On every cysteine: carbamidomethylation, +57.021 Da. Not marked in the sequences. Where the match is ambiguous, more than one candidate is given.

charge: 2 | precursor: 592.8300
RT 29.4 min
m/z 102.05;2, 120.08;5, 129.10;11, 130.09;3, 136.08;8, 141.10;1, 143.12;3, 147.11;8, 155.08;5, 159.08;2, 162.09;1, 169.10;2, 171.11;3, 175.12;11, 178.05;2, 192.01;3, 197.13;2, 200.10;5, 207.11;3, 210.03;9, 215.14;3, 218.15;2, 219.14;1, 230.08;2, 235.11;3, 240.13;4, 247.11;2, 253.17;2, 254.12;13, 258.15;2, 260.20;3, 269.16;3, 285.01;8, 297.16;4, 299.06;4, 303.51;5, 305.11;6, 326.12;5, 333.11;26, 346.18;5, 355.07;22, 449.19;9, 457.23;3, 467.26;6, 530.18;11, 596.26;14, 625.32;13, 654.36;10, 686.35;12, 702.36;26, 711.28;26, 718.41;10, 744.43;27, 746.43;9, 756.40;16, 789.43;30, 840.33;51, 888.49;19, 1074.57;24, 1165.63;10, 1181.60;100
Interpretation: GPAAVAEELTVK
Match confidence: 0.90
Modifications: none
Molecular formula: C52H89N13O18
Mass error: +0.5 ppm
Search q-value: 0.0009
Protein match: CYTH domain-containing protein (CHLRE_13g590300v5, A0A2K3D121)
Protein positions: 396-407
Organism: Chlamydomonas reinhardtii
Measured neutral mass: 1183.645 Da
Order not fixed by the main ion series: G1-P2, E7-V11
Identified fragments: y1 = 147.11, y6 = 718.41, y7 = 789.43, y8 = 888.49, b2 = 155.08, b4 = 297.16, b6 = 467.26, y1-H2O = 129.10, y1-NH3 = 130.09, a4 = 269.16, immonium E = 102.05

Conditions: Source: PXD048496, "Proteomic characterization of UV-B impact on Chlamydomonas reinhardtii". The specimen is from Chlamydomonas reinhardtii. The sample: material: cells, membrane-enriched pellet; treatment: control (UV-B blocked); time: 16 h; medium: High Salt Medium. Protease: trypsin. The data come from Q Exactive HF.